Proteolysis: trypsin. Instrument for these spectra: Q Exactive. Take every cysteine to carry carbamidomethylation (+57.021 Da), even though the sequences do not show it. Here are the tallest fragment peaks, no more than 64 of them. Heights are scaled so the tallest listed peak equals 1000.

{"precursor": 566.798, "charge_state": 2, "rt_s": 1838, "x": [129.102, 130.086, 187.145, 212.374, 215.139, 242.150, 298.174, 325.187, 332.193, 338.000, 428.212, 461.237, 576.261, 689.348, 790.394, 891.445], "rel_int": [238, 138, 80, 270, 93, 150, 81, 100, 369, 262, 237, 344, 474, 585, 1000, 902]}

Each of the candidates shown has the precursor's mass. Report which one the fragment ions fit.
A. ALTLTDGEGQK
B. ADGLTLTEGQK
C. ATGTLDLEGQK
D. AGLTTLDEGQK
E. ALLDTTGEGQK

Answer: D (AGLTTLDEGQK). Matching the b and y ions to the spectrum gives 2 for A, 2 for B, 3 for C, 7 for D and 2 for E.

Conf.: 0.99
Ions assigned: 332.193 = y3 | 461.237 = y4 | 576.261 = y5 | 689.348 = y6 | 790.394 = y7 | 891.445 = y8 | 242.150 = b3 | 129.102 = y1-H2O | 130.086 = y1-NH3 | 325.187 = b4-H2O | 187.145 = int LT-CO | 215.139 = int LT